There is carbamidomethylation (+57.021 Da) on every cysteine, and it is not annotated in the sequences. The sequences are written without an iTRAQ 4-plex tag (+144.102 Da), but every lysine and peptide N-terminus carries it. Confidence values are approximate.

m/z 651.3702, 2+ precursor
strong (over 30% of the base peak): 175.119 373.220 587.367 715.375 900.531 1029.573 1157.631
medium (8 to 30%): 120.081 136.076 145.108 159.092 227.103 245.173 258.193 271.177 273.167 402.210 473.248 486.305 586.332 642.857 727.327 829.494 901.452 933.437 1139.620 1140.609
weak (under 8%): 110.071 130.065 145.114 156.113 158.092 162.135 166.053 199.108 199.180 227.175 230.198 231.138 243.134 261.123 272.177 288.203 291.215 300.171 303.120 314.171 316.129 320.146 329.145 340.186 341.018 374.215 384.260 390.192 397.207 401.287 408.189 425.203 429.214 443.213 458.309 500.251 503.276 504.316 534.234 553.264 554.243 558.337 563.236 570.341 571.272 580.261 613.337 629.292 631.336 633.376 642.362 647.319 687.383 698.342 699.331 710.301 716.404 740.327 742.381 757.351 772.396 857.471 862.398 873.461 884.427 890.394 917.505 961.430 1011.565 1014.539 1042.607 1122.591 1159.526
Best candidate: QEALEWLIR
Posterior probability: 99%
PTMs: only the fixed ones
Chemical formula: C57[13C]3H96N15[15N]O16
Theoretical neutral mass: 1300.7261 Da
Precursor error: -0.2 ppm
Matched intensity: 50%
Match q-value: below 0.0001
Observed mass: 1300.726 Da
Residues the ladder does not order: none
Annotated peaks:
y1+ 175.12
y8+ 1029.57
b5+ 715.38
y7+ 900.53
y4+ 587.37
whole tag 145.11
b3+ 473.25
prec-NH3++ 642.86
immonium W 159.09
b1+ 273.17
b4+ 586.33
b2+ 402.21
y6+ 829.49
b6+ 901.45
y2-NH3+ 271.18
a1+ 245.17
y5+ 716.40
int LEW 429.21
y1-NH3+ 158.09
y8-H2O+ 1011.57
y2+ 288.20
y3+ 401.29
a2+ 374.22
y4-NH3+ 570.34
int LE 243.13
y3-NH3+ 384.26
int EAL 314.17
b7+ 1014.54
int EW 316.13
int WL 300.17
int LI-CO 199.18
a6+ 873.46
a5+ 687.38
a4+ 558.34
b5-NH3+ 698.34
int EALE 443.21
prec-H2O++ 642.36
int WL-CO 272.18
b6-NH3+ 884.43
int ALEW 500.25
int LI 227.18

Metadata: The sample derives from Mus musculus. Sample conditions: material: sperm; itraq mix: Cmtm4 knockout and wild type. Proteins were subjected to digestion with trypsin. The instrument used was Q Exactive.